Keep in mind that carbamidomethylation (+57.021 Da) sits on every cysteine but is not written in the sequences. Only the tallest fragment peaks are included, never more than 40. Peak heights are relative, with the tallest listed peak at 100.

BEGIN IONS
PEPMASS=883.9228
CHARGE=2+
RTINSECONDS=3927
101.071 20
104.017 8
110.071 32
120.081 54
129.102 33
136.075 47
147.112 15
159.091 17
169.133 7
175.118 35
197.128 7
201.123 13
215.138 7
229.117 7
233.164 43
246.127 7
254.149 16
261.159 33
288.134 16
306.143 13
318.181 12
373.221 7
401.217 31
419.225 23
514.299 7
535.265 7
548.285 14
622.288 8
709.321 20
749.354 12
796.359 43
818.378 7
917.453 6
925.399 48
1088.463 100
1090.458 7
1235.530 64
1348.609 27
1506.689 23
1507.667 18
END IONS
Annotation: 175.118 (y1 +R), 535.265 (y4 +SIC), 622.288 (y5 +S), 709.321 (y6 +S), 796.359 (y7 +S), 925.399 (y8 +E), 1088.463 (y9 +Y), 1235.530 (y10 +F), 1348.609 (y11 +L), 1506.689 (y13 +GT), 261.159 (b2 +IF), 318.181 (b3 +G), 419.225 (b4 +T), 818.378 (y14-H2O++), 401.217 (b4-H2O), 514.299 (b5-H2O), 233.164 (a2), 197.128 (int TL-H2O), 201.123 (int SI), 215.138 (int TL), 288.134 (int FGT-H2O), 306.143 (int FGT), 120.081 (imm. F), 136.075 (imm. Y)
Proposed peptides:
  IFGTLFYESSSSICR (very strong)
Mods: only the fixed ones
Formula: C79H119N19O25S
Precursor mass error: -2.0 ppm
Bonds covered: 11 of 14
Source protein: Cysteine-rich secretory protein LCCL domain-containing 2 (CRISPLD2, Q9H0B8)
Taxon: Homo sapiens

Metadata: Source species: Homo sapiens. Experimental condition: material: ejaculated spermatozoa. Enzymatic digestion was performed using trypsin. Fragmentation = HCD.